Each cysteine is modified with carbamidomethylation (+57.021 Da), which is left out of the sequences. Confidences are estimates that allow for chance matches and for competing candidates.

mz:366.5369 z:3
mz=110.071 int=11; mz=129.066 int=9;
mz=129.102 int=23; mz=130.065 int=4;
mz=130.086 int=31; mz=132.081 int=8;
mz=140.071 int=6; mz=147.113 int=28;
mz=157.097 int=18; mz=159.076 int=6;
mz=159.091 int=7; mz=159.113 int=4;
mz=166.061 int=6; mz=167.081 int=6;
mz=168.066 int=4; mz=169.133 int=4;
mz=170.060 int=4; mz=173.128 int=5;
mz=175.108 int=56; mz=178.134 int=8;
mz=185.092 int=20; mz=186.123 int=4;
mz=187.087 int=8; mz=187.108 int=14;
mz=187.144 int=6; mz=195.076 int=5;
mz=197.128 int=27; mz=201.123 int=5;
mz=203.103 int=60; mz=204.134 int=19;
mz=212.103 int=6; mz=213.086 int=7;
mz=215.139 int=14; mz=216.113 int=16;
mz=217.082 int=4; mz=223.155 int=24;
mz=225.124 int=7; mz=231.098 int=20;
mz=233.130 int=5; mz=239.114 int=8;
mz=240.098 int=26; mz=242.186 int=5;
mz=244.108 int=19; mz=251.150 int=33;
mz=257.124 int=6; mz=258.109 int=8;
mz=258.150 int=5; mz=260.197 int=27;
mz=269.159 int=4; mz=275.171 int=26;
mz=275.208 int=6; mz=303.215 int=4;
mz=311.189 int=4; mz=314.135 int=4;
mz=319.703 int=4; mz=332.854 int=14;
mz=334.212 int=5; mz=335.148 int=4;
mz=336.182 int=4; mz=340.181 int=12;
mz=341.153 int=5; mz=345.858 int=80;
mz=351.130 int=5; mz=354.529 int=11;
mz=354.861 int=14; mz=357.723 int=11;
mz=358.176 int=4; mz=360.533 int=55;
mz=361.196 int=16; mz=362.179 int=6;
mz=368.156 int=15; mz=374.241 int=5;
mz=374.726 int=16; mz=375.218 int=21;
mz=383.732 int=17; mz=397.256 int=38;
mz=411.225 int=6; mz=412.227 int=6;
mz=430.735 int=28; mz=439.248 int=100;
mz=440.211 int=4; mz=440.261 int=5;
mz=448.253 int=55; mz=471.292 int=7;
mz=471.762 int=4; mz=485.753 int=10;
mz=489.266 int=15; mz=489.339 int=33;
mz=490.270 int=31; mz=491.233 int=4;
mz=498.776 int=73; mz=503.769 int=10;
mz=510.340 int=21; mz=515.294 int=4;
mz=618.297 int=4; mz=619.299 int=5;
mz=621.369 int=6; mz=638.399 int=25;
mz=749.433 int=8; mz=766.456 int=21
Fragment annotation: y1 +K at 147.113, y2 +L at 260.197, y3 +H at 397.256, y4 +I at 510.340, y5 +Q at 638.399, y5^2 at 319.703, y6 +Q at 766.456, y6^2 at 383.732, y7^2 +E at 448.253, y8^2 +T at 498.776, y8^3 at 332.854, b2 +TT at 203.103, y1-H2O at 129.102, y1-NH3 at 130.086, y2-H2O at 242.186, y5-NH3 at 621.369, y5-NH3^2 at 311.189, y6-NH3 at 749.433, y6-NH3^2 at 375.218, y7-H2O^2 at 439.248, b2-H2O at 185.092, b3-H2O at 314.135, a2 at 175.108, prec-H2O^3 at 360.533, int TE-H2O at 213.086, int IH-CO at 223.155, int TE at 231.098, int EQ-H2O at 240.098, int IH at 251.150, int QQ at 257.124, int EQ at 258.109, imm. H at 110.071
First choice: TTEQQIHLK
Certainty: 99%
Modifications: none
Molecular formula: C47H80N14O16
Monoisotopic mass: 1096.5877 Da
Precursor mass error: +1.1 ppm
Explained intensity: 55%
Cleavages seen: 8 of 8
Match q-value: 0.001
Neutral mass: 1096.589 Da
Residues the ladder does not order: none

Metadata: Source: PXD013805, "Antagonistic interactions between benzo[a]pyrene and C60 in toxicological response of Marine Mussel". Taxon: Mytilus galloprovincialis. Experimental condition: material: digestive gland. Digested with trypsin. The instrument was LTQ Orbitrap Velos.